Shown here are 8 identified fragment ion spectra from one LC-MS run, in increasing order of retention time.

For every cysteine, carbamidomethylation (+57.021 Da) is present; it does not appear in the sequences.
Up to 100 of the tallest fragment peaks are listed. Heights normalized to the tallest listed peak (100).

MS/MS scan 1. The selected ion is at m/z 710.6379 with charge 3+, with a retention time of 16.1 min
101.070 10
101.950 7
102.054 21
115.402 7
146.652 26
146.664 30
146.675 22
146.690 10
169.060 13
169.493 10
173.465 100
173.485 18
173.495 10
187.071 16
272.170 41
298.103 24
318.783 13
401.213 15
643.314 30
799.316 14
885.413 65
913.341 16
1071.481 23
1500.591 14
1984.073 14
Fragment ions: imm Q (101.070), a1 (102.054), b2-H2O (169.060), b2 (187.071), y2 (272.170), b3-H2O (298.103), y3 (401.213), y5 (643.314), b7-H2O (799.316), y8 (885.413), y10 (1071.481)
Top hit: EGEEDKENQGEGGQNQEPR
Reliability: 90%
Theoretical neutral mass: 2128.8893 Da
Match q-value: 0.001
From protein: Nuclease-sensitive element-binding 1-like isoform X1 (ROHU_037250, A0A498LW12)
Location: 247-265

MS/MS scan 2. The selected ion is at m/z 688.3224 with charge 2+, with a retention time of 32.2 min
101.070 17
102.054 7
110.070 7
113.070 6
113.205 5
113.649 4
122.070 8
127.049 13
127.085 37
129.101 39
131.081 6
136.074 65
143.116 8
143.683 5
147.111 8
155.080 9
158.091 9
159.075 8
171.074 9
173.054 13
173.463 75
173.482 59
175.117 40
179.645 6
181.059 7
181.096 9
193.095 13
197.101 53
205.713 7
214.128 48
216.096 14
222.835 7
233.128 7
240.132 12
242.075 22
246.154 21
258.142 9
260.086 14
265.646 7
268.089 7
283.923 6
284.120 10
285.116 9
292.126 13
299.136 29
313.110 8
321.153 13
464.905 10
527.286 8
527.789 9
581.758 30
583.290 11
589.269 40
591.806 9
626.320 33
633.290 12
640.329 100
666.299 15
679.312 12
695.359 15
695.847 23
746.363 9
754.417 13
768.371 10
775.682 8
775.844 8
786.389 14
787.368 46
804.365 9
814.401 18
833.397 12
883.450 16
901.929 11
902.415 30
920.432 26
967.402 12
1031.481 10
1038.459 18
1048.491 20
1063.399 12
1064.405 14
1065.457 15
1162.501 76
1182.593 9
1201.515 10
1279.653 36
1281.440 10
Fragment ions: imm Y (136.074), y1-NH3 (158.091), y1 (175.117), b2-NH3 (197.101), b2 (214.128), y2-NH3 (321.153), y9(2+) (581.758), b5 (589.269), precursor-H2O(2+) (679.312), y6 (787.368), b7 (804.365), b9 (1038.459), y8 (1065.457), y9 (1162.501), b10 (1201.515)
Top hit: GRPYDNTYAYR
Reliability: 99%
Theoretical neutral mass: 1374.6317 Da
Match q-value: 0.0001
From protein: Tryptophan 2,3-dioxygenase (TDO2, A0A498NRY6)
Location: 1242-1252

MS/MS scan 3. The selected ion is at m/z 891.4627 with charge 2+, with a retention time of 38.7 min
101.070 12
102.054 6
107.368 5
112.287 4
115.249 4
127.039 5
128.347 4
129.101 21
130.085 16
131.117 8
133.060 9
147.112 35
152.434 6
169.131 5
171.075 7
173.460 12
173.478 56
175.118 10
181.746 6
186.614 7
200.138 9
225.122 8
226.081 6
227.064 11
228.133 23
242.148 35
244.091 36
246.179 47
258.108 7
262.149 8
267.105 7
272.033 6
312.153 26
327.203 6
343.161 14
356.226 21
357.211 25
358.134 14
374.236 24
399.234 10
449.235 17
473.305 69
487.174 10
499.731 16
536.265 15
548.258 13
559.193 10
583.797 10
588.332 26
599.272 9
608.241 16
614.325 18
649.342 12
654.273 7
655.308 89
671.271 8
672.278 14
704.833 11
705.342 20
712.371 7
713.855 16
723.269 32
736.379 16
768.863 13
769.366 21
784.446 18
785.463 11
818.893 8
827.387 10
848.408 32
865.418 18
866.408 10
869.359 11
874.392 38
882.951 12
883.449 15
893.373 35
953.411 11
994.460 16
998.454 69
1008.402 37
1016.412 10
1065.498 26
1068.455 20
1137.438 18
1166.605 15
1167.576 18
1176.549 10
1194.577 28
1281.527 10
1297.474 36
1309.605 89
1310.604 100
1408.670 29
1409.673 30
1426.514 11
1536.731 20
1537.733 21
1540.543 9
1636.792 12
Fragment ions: imm Q (101.070), y1-H2O (129.101), y1-NH3 (130.085), y1 (147.112), b2-NH3 (225.122), b2 (242.148), y2 (246.179), int. PVD (312.153), int. VQV (327.203), int. DVQ (343.161), y3-H2O (356.226), y3-NH3 (357.211), y3 (374.236), y4 (473.305), b9(2+) (499.731), b10(2+) (548.258), y5 (588.332), b12(2+) (655.308), b13(2+) (704.833), b6 (712.371), b14(2+) (768.863), b14(2+) isotope (769.366), y7 (784.446), b7 (827.387), b8-H2O (866.408), precursor-NH3(2+) (882.951), precursor-NH3(2+) isotope (883.449), b9 (998.454), b11-H2O (1176.549), b11 (1194.577), b12 (1309.605), b12 isotope (1310.604), b13 (1408.670), b13 isotope (1409.673), b14 (1536.731), b14 isotope (1537.733)
Top hit: IQAQDRDGNPVDVQVK
Reliability: 99%
Theoretical neutral mass: 1780.9068 Da
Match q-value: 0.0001
Likely also present: DQNECEDGLDDCASR, 2+, precursor 892.33. Ions: y1 (175.118), b2 (244.091), y2 (262.149), b3 (358.134), b4 (487.174), y5 (608.241), y6 (723.269), y8 (893.373), y9 (1008.402), y10 (1137.438), y11 (1297.474), y12 (1426.514), y13 (1540.543)

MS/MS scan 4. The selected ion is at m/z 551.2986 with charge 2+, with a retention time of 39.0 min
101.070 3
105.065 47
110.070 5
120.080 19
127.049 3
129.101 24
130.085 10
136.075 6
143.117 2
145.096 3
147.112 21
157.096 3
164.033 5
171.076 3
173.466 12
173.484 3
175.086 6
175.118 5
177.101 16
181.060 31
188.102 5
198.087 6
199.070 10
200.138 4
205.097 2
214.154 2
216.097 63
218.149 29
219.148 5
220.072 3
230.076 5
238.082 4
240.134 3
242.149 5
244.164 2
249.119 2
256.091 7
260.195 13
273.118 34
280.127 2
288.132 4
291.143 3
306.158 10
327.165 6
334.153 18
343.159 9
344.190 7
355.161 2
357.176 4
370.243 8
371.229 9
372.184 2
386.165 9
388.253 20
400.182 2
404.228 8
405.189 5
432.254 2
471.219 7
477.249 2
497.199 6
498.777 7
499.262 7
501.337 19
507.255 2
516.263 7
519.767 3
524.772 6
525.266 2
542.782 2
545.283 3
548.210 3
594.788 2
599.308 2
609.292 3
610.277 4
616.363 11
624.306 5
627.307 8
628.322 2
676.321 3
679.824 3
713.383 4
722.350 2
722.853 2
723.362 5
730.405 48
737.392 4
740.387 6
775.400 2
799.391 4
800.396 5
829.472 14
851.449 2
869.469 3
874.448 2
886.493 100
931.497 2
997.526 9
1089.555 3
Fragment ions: imm Q (101.070), y1-H2O (129.101), y1-NH3 (130.085), y1 (147.112), int. GV (157.096), a2 (188.102), b2-H2O (198.087), b2-NH3 (199.070), int. IQ-CO (214.154), b2 (216.097), int. ND (230.076), int. IQ (242.149), b3-NH3 (256.091), y2 (260.195), b3 (273.118), int. NDI (343.159), a4 (344.190), b4-NH3 (355.161), int. DIQ (357.176), y3-H2O (370.243), y3-NH3 (371.229), b4 (372.184), int. GVND (386.165), y3 (388.253), int. NDIQ (471.219), y9-H2O(2+) (498.777), y9-NH3(2+) (499.262), y4 (501.337), precursor-NH3(2+) (542.782), y5 (616.363), y6-NH3 (713.383), y6 (730.405), y7 (829.472), y8-NH3 (869.469), y8 (886.493), y9-NH3 (997.526)
Top hit: SQGVNDIQIK
Reliability: 99%
Theoretical neutral mass: 1100.5826 Da
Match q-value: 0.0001
From protein: Tryptophan 2,3-dioxygenase (TDO2, A0A498NRY6)
Location: 1199-1208

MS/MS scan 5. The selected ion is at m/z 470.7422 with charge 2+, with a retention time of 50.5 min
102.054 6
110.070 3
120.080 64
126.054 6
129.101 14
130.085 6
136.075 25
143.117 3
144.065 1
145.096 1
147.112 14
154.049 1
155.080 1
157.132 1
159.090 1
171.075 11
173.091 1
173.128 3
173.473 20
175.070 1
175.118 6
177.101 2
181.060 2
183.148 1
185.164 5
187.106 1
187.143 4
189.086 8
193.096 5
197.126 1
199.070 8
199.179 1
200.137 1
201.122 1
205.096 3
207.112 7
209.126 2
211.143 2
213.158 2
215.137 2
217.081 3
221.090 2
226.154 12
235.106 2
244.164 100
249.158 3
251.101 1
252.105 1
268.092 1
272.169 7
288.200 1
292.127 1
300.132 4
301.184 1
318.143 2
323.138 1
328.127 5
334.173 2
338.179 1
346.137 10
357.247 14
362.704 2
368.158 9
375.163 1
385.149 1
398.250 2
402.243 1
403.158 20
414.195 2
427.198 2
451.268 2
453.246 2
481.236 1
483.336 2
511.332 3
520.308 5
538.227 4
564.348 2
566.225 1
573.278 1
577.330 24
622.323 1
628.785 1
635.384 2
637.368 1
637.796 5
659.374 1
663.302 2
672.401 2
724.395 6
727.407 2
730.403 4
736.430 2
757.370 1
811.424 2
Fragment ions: a1 (102.054), imm F (120.080), y1-H2O (129.101), y1-NH3 (130.085), imm Y (136.075), y1 (147.112), int. FG-CO (177.101), int. IP-CO (183.148), a2 (189.086), int. GY-CO (193.096), b2-H2O (199.070), int. FG (205.096), int. SF-CO (207.112), int. IP (211.143), b2 (217.081), int. GY (221.090), y2-H2O (226.154), int. SF (235.106), y2 (244.164), int. SFG (292.127), int. GYI (334.173), b3-H2O (346.137), y3 (357.247), y6(2+) (362.704), int. FGY (368.158), b4-H2O (403.158), y4 (520.308), b5-H2O (566.225), y5 (577.330), y6 (724.395), y7 (811.424)
Top hit: ESFGYIPK
Reliability: 99%
Theoretical neutral mass: 939.4702 Da
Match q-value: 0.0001
From protein: Amine oxidase (ROHU_015415, A0A498NNS7)
Location: 154-161

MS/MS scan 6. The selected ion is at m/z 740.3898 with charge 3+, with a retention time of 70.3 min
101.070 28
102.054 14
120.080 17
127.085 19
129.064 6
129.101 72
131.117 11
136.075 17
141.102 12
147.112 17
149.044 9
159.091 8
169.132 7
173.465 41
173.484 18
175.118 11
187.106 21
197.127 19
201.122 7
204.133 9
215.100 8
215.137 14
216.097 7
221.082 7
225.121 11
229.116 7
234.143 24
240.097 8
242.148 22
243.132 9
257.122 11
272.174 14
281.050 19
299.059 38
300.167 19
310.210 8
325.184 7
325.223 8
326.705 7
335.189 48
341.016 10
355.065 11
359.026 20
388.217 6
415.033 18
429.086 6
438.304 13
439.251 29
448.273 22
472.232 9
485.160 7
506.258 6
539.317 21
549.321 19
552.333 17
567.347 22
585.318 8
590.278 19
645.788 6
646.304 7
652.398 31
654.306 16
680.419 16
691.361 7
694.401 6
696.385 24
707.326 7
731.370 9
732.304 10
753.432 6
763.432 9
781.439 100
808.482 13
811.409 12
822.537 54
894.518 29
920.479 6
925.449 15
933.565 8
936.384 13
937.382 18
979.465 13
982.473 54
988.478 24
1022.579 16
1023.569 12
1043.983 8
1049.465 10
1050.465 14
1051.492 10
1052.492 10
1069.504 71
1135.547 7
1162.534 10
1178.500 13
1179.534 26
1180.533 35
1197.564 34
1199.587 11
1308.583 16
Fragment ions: imm Q (101.070), imm E (102.054), imm F (120.080), y1-H2O (129.101), y1 (147.112), y3-H2O(2+) (159.091), int. PV-CO (169.132), a2 (187.106), int. PV (197.127), b2 (215.100), int. TI (215.137), int. QS (216.097), int. IE-H2O (225.121), y2 (234.143), int. IQ (242.148), int. IE (243.132), int. QQ (257.122), int. PVI (310.210), b3-H2O (325.184), int. VKP (325.223), b6(2+) (326.705), y3 (335.189), int. KPVI (438.304), b8-NH3(2+) (439.251), y4 (448.273), b5 (539.317), y5 (549.321), int. PVIEI (552.333), y11-H2O(2+) (590.278), b6 (652.398), y12-H2O(2+) (654.306), y6 (696.385), b7-H2O (763.432), b7 (781.439), y7 (811.409), b8 (894.518), y8 (925.449), y9 (982.473), b9 (1022.579), y10-H2O (1051.492), y10-NH3 (1052.492), y10 (1069.504), y11-NH3 (1180.533), y11 (1197.564), y12-NH3 (1308.583)
Top hit: DVKPVIEIQQSGNDFTITSK
Reliability: 99%
Theoretical neutral mass: 2218.1481 Da
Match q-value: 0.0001
From protein: Fatty acid-binding protein 10-A, liver basic (H4Q32_017136, A0ABQ8LW35)
Location: 34-53

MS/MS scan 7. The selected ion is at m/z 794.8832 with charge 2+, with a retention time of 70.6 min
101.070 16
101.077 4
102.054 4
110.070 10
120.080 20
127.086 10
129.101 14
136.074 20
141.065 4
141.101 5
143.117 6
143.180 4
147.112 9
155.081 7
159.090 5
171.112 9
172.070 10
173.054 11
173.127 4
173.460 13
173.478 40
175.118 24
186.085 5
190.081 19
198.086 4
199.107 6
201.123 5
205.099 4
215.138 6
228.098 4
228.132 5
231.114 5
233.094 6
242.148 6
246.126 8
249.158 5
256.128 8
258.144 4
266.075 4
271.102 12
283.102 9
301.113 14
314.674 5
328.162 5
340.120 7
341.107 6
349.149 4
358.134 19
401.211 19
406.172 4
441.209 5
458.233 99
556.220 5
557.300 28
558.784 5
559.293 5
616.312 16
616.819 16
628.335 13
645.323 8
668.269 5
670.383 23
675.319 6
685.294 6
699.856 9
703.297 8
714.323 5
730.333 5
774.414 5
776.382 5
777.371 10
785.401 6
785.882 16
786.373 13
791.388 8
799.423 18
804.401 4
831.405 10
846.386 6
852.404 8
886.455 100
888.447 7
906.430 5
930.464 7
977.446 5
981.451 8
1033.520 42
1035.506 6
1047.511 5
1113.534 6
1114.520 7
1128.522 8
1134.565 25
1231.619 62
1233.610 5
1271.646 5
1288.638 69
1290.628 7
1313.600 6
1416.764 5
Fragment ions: imm Q (101.070), imm E (102.054), imm F (120.080), int. GP-CO (127.086), int. GP (155.081), int. PT-CO (171.112), b2 (173.054), y1 (175.118), int. GQ (186.085), int. PT (199.107), int. GPT (256.128), b3-H2O (283.102), b3 (301.113), b4-H2O (340.120), b4-NH3 (341.107), b4 (358.134), y3 (401.211), y4-NH3 (441.209), y4 (458.233), y5 (557.300), y10-H2O(2+) (558.784), y11(2+) (616.312), y6 (670.383), b7-H2O (685.294), y13-H2O(2+) (699.856), b7 (703.297), y7 (799.423), y8 (886.455), y9 (1033.520), y10 (1134.565), y11 (1231.619), y12 (1288.638)
Top hit: DGQGPTFSELVGPER
Reliability: 99%
Theoretical neutral mass: 1587.7529 Da
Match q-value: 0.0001
From protein: Fibronectin (ROHU_018088, A0A498NCX8)
Location: 1521-1535

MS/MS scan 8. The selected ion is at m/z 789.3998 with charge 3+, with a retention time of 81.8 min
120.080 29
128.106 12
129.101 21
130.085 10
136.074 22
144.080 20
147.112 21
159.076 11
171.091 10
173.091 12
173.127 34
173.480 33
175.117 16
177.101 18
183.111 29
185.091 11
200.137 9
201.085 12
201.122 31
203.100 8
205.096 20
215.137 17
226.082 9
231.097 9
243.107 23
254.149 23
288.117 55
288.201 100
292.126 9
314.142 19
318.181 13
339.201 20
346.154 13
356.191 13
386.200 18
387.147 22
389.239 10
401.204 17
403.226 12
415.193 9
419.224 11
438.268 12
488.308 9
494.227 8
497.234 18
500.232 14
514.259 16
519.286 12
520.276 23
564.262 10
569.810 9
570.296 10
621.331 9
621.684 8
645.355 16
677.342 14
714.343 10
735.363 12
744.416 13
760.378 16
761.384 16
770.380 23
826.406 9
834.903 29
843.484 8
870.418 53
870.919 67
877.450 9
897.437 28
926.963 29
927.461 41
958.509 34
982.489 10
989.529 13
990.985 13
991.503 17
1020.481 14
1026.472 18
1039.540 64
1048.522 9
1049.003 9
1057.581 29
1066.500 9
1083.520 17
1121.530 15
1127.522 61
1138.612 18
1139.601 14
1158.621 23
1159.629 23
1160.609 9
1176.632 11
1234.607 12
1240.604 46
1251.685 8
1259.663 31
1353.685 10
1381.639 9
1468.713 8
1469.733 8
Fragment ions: a2 (173.127), y1 (175.117), b2-H2O (183.111), b2 (201.122), b3-H2O (254.149), y2 (288.201), int. ANQ (314.142), int. NQL (356.191), b4 (386.200), int. AEAD (387.147), y3 (403.226), int. TANQ (415.193), b5-NH3 (497.234), b5 (514.259), y9(2+) (564.262), y5 (645.355), y11(2+) (677.342), y6 (760.378), y13-H2O(2+) (761.384), y13(2+) (770.380), y14(2+) (834.903), y15(2+) (870.418), y15(2+) isotope (870.919), y7 (897.437), y16(2+) (926.963), y16(2+) isotope (927.461), b18(2+) (982.489), y17(2+) (990.985), y8 (1026.472), y19(2+) (1083.520), y9 (1127.522), y10 (1240.604), y11 (1353.685), y12 (1468.713), b14 (1469.733)
Top hit: VTANQLAEADIITEHDLEDLR
Reliability: 99%
Theoretical neutral mass: 2365.1761 Da
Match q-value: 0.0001

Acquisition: Sample from Labeo rohita. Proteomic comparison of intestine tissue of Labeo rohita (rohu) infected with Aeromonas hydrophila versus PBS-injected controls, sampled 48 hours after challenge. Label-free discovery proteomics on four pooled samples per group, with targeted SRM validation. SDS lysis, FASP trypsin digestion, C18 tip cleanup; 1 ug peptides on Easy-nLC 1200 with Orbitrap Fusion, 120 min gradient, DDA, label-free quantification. The sample: material: intestine tissue; treatment: vehicle (PBS injection); time: 48 hours post infection. Protease for the digest: trypsin. Note that the data were acquired on Orbitrap Fusion with HCD fragmentation.